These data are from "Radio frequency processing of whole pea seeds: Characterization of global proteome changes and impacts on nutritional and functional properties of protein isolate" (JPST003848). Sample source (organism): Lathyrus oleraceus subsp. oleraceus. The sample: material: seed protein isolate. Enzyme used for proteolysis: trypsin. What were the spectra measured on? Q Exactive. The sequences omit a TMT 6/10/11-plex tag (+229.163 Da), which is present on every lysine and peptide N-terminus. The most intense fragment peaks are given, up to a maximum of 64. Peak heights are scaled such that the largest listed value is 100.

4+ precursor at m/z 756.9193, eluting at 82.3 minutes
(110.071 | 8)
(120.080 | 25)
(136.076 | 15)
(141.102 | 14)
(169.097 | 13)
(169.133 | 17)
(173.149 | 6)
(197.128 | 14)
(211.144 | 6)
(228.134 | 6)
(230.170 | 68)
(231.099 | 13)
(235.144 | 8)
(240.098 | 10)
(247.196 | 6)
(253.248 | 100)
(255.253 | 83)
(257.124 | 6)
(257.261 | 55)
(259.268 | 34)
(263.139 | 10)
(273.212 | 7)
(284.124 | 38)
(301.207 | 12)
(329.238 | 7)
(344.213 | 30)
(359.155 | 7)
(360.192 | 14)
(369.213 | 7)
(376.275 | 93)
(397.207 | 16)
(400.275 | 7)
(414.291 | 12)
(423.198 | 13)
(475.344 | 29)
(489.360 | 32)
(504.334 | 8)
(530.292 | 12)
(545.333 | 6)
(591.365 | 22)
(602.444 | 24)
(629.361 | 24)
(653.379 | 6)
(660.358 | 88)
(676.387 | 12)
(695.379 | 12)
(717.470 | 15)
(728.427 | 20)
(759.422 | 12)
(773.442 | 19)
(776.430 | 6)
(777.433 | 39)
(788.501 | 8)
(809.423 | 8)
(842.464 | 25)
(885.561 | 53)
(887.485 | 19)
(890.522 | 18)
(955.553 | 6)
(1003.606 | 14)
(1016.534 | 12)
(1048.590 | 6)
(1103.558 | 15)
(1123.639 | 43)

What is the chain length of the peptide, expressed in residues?
A total of 23 residues.

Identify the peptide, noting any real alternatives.
#1 ALMDINESPVYVLLNPAINHSQK | 99%

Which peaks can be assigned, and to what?
* 376.28 = y1
* 504.33 = y2
* 591.37 = y3
* 728.43 = y4
* 842.46 = y5
* 955.55 = y6
* 1123.64 = y8
* 301.21 = b1
* 414.29 = b2
* 545.33 = b3
* 660.36 = b4
* 773.44 = b5
* 887.49 = b6
* 1016.53 = b7
* 1103.56 = b8
* 273.21 = a1
* 360.19 = int. PVY
* 110.07 = imm H
* 136.08 = imm Y
* 230.17 = whole tag

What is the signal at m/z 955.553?
What appears at m/z 955.553 is y6, namely the last 6 residues (INHSQK), charge 1+.

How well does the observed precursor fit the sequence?
Calculated m/z: 756.9203; error: -1.3 ppm.

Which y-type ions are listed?
y1, y2, y3, y4, y5, y6 and y8.